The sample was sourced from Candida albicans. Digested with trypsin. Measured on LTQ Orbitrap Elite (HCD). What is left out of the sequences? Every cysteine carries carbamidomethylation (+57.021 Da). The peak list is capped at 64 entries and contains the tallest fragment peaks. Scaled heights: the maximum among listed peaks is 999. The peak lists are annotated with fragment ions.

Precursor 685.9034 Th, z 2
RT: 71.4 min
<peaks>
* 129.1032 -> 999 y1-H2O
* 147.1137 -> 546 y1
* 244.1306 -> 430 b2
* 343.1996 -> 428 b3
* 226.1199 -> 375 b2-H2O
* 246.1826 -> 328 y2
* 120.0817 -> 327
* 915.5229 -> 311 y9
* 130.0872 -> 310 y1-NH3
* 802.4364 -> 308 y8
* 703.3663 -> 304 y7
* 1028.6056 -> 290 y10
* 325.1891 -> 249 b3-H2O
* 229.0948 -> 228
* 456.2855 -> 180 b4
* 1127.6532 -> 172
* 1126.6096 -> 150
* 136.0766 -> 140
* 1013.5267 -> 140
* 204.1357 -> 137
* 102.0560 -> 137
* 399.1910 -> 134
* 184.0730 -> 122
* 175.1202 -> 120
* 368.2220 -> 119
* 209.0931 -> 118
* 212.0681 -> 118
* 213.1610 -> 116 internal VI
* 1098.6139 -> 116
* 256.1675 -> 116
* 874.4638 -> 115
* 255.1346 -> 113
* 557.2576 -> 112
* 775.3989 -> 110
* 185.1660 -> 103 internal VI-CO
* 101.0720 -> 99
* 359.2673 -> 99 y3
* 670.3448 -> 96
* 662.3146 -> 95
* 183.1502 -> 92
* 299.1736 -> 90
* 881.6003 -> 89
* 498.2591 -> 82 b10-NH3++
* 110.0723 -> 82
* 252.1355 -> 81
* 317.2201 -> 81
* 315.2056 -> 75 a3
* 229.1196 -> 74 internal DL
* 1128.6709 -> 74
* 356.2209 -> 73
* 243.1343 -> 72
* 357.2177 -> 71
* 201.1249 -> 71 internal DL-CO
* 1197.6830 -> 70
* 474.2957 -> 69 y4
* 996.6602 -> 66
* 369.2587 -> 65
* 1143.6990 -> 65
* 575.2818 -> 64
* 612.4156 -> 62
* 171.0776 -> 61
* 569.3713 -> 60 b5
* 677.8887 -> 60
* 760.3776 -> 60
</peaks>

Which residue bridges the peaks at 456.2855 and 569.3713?
gap=113.0858; residue=leucine or isoleucine (L/I); residue mass=113.0841

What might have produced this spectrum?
{"DKVIIVGGDDLVK": "firm"}